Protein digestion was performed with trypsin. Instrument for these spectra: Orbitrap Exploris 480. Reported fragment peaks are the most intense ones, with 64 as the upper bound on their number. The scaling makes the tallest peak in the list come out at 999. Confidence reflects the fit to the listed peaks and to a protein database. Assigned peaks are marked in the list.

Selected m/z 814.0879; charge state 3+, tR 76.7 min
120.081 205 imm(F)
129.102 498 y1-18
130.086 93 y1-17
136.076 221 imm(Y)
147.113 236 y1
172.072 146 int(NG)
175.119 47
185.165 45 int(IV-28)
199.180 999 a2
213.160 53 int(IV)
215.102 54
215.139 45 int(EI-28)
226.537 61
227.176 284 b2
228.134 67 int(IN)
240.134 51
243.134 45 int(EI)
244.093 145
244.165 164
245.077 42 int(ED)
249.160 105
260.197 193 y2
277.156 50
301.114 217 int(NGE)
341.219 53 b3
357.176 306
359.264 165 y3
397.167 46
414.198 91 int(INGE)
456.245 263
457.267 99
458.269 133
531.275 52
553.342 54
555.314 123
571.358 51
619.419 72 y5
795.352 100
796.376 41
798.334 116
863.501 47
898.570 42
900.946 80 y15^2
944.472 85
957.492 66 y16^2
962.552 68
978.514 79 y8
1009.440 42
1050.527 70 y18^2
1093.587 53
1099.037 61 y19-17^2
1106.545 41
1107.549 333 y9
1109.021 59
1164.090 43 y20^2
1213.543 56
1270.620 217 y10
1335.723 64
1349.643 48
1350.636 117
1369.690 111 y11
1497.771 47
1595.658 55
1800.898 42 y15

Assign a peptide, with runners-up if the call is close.
1. IINGEISSEKVYEDEDFIVIK (confidence 0.99)